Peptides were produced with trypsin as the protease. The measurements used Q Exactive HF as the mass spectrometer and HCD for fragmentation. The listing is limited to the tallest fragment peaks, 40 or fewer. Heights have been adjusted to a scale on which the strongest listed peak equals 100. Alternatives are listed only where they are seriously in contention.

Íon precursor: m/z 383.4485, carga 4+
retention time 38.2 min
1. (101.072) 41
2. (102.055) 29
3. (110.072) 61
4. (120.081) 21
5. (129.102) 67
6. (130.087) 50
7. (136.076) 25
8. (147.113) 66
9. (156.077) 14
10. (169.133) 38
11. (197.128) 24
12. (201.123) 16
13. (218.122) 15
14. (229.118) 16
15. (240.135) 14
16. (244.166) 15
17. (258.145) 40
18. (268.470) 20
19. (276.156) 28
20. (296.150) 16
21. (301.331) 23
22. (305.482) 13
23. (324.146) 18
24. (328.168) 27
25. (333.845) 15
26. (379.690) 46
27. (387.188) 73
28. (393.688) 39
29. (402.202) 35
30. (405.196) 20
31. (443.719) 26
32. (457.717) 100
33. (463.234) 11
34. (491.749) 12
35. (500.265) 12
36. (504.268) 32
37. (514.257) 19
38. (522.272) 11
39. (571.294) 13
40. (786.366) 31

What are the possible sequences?
#1 PVEHWHQLVEEK (prob. 99%)

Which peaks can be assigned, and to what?
147.11 y(1), 276.16 y(2), 405.20 y(3), 504.27 y(4), 197.13 b(2), 463.23 b(4), 786.37 b(6), 393.69 b(6)++, 457.72 b(7)++, 305.48 b(7)+++, 514.26 b(8)++, 129.10 y(1)-H2O, 130.09 y(1)-NH3, 258.15 y(2)-H2O, 387.19 y(3)-H2O, 169.13 a(2), 201.12 int(VE-CO), 229.12 int(VE), 296.15 int(HW-CO), 324.15 int(HW), 101.07 imm Q, 102.06 imm E, 110.07 imm H

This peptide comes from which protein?
Synaptotagmin-3 (Syt3, O35681), residues 557 to 568.

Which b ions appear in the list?
b2, b4, b6, b7 and b8.

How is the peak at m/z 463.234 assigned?
The annotation at m/z 463.234 is b(4), which stands for the first 4 residues (PVEH), charge 1+.

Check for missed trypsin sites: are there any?
It has none.